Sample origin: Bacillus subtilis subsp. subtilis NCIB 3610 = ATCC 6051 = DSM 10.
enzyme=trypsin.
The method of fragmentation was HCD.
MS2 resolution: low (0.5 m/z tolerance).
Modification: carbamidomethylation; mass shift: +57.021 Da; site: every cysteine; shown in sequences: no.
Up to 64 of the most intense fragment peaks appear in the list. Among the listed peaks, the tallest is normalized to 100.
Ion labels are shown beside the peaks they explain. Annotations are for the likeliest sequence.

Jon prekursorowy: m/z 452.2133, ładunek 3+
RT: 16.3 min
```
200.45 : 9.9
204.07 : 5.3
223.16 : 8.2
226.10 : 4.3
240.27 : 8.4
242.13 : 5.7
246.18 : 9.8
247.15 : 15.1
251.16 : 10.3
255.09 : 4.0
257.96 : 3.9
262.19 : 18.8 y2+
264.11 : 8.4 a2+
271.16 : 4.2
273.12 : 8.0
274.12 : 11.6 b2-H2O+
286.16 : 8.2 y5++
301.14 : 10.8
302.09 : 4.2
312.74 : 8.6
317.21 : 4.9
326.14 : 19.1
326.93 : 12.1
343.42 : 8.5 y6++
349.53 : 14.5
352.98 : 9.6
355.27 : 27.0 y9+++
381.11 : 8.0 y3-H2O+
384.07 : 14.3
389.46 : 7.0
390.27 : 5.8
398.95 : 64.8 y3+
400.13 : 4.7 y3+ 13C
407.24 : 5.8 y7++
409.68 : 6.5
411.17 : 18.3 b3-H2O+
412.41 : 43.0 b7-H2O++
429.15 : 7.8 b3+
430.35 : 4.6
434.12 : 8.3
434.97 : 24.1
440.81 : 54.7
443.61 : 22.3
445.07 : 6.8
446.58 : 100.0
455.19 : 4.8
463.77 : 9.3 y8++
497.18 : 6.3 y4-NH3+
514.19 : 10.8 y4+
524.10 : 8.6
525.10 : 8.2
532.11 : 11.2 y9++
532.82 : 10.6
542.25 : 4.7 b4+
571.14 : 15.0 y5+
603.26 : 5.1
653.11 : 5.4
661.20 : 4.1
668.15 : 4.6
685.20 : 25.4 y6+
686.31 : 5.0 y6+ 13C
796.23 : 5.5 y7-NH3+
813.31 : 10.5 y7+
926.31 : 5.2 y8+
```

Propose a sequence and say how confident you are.
1. QYHLQNGDHSR (prob. 0.99)

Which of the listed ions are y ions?
y2, y3, y4, y5, y6, y7, y8 and y9.

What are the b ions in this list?
b3 and b4.

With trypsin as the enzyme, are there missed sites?
No missed cleavages.

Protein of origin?
Uncharacterized aminotransferase YhxA (yhxA, P33189), residues 132 to 142.